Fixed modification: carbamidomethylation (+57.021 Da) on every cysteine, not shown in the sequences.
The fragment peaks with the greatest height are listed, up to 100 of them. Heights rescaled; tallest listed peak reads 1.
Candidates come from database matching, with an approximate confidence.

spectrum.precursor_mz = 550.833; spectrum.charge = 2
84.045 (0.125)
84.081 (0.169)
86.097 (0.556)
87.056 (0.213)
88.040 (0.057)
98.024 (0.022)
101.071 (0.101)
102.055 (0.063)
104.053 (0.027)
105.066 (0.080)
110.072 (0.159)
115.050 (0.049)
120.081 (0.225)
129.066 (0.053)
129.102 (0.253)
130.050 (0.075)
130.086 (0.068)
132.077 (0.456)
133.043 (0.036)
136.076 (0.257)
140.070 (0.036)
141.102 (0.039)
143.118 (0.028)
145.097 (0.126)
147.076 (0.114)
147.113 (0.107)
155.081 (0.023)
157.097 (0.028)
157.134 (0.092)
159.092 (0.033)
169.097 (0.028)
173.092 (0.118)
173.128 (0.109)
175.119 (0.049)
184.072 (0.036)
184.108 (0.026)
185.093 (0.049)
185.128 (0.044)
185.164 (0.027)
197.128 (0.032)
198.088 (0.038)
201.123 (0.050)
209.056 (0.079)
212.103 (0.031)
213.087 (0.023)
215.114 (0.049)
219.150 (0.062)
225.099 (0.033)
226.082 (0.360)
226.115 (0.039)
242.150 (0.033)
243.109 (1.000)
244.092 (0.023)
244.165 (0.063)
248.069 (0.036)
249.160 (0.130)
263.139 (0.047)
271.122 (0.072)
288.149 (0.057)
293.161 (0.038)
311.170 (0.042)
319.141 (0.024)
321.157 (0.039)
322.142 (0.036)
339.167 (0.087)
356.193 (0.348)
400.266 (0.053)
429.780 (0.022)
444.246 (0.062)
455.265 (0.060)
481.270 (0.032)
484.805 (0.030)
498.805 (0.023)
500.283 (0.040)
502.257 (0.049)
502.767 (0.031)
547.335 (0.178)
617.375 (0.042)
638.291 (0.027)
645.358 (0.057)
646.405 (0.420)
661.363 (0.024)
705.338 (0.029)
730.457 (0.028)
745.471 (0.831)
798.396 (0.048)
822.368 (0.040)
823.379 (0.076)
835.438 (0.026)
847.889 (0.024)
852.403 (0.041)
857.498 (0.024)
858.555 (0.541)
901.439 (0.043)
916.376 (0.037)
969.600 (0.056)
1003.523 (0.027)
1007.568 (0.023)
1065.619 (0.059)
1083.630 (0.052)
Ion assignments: b2 243.109, y6 745.471, Imm-L/I 86.097, y7 858.555, y5 646.405, b2-NH3 226.082, b3 356.193, y1-H2O 129.102, Imm-F 120.081, a1 87.056, y4 547.335, Imm-K-NH3 84.081, Imm-Q-NH3 84.045, y1 147.113, Imm-Q 101.071, b3-NH3 339.167, y1-NH3 130.086, y2 244.165, b4 455.265, y3 400.266, a2 215.114, int QI 242.150, b2-H2O 225.099, b7 857.498, y7^2 429.780
Best candidate: NQIVVFRPK, 99%
Mods: none; Formula: C51H85N15O12; Share of listed intensity explained: 58%; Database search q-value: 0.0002; Protein match: Protein disulfide-isomerase (NEMVEDRAFT_v1g218982, A7SXD7); Position in protein: 194-202; Protein's organism: Nematostella vectensis; Measured neutral mass: 1099.651 Da

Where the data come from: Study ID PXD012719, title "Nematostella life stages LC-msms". The specimen is from Nematostella vectensis. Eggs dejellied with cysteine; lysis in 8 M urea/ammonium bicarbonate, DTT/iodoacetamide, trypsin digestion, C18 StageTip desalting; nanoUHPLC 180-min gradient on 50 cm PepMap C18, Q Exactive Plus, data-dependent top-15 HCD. The protease used was trypsin. Processing: isotope clusters collapsed and converted to charge 1; other peaks left as measured.